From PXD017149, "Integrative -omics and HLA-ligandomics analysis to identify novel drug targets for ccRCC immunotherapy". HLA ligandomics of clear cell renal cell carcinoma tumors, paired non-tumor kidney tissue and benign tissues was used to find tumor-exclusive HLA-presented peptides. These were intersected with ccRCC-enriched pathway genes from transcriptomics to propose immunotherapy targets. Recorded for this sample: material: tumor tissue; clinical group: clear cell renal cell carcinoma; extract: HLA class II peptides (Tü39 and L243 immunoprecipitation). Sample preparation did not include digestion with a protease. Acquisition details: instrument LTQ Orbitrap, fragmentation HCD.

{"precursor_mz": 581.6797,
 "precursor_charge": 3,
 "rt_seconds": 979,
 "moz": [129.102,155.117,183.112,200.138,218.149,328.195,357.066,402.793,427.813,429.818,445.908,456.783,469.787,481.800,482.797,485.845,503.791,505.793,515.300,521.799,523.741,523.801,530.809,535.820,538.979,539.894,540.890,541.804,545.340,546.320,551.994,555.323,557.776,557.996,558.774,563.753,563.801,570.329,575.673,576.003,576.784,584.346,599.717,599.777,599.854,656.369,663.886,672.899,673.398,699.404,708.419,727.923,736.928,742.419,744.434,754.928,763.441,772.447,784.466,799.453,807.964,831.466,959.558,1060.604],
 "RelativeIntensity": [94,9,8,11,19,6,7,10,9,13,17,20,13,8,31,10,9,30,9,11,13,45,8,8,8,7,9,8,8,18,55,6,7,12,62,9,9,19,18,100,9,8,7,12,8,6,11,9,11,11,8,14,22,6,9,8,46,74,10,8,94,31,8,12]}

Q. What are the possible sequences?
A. KAAGAGKVTKSAQKAQKA
P(correct): 99%

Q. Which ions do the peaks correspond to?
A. 183.112 (b2-NH3), 200.138 (b2), 218.149 (y2), 328.195 (b4), 456.783 (b10++), 515.300 (y16+++), 521.799 (y10-H2O++), 530.809 (y10++), 535.820 (b12++), 538.979 (y17+++), 545.340 (y5), 575.673 (p-H2O+++), 576.003 (p-NH3+++), 584.346 (b7), 599.854 (b13++), 656.369 (y6-NH3), 663.886 (b14++), 672.899 (y13++), 673.398 (y6), 708.419 (y14++), 727.923 (y15-H2O++), 736.928 (y15++), 744.434 (y7), 754.928 (b16-NH3++), 763.441 (b16++), 772.447 (y16++), 784.466 (b9), 799.453 (y17-NH3++), 807.964 (y17++), 831.466 (y8), 959.558 (y9), 1060.604 (y10)